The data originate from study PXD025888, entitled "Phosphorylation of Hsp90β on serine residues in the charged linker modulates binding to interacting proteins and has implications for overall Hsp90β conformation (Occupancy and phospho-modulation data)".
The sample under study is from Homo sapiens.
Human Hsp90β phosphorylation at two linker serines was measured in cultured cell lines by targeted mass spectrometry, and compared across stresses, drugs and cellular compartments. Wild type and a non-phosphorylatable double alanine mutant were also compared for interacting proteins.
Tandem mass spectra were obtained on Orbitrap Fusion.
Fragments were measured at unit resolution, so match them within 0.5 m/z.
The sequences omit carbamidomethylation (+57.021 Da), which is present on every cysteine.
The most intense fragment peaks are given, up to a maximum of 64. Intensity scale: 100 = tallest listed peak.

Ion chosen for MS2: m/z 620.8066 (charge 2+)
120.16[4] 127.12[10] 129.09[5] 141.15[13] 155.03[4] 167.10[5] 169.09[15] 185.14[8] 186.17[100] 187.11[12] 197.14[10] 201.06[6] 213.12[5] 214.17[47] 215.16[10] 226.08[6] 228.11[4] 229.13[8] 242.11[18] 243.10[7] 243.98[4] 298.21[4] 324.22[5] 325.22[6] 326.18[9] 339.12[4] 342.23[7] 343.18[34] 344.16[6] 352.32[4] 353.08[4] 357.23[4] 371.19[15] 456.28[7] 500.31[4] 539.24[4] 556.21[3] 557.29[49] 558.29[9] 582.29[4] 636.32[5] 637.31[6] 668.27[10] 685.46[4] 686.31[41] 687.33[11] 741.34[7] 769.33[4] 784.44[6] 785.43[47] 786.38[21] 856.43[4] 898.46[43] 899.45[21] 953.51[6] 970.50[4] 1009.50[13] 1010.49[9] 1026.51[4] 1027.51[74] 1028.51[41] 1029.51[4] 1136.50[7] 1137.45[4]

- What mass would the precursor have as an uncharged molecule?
  1239.599 Da = 2 × (m/z − 1.00728).

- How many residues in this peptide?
  11 residues long.

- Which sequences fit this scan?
  NVELVEGEEGR(+10.01), almost certain, 99%

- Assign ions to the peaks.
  [(185.14, "y(1)"), (242.11, "y(2)"), (371.19, "y(3)"), (500.31, "y(4)"), (557.29, "y(5)"), (686.31, "y(6)"), (785.43, "y(7)"), (898.46, "y(8)"), (1027.51, "y(9)"), (214.17, "b(2)"), (343.18, "b(3)"), (456.28, "b(4)"), (741.34, "b(7)"), (167.10, "y(1)-H2O"), (539.24, "y(5)-H2O"), (668.27, "y(6)-H2O"), (1009.50, "y(9)-H2O"), (197.14, "b(2)-NH3"), (325.22, "b(3)-H2O"), (326.18, "b(3)-NH3"), (186.17, "a(2)"), (558.29, "y(5) 13C"), (687.33, "y(6) 13C"), (786.38, "y(7) 13C"), (899.45, "y(8) 13C"), (1028.51, "y(9) 13C")]